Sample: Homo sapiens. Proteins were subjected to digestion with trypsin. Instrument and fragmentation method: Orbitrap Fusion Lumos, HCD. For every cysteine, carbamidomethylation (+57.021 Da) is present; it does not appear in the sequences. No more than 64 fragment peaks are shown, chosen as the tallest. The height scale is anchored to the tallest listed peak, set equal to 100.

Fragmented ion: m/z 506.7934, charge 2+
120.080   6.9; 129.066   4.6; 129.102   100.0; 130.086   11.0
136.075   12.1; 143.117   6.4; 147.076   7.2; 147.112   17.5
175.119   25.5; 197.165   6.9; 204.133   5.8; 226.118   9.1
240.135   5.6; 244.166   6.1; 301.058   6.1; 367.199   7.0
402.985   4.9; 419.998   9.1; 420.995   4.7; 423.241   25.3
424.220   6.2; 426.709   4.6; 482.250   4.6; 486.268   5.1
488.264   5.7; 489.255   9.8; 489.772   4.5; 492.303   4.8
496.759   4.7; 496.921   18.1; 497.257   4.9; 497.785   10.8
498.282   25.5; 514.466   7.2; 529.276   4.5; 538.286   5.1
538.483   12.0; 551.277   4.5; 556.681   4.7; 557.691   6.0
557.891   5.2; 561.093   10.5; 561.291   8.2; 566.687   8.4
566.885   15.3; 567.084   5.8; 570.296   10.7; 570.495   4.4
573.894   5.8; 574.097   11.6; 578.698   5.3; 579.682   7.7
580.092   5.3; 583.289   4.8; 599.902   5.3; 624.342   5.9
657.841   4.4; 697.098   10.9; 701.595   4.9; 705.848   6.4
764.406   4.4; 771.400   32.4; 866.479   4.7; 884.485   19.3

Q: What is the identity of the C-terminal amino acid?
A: It is lysine (K).

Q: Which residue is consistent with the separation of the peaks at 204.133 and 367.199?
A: It works out to 163.066, which fits tyrosine (Y) (residue mass 163.063).

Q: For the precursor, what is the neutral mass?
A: 1011.572 Da, from (m/z − 1.00728) × 2.

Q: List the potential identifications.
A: KLFEKYGK
Confidence in the match: firm, 99%

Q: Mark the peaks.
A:
mz,ion
120.080,immonium F
129.102,y1-H2O
130.086,y1-NH3
136.075,immonium Y
147.112,y1
204.133,y2
367.199,y3
497.785,prec-H2O 2+
498.282,prec-NH3 2+
624.342,y5
771.400,y6
866.479,b7
884.485,y7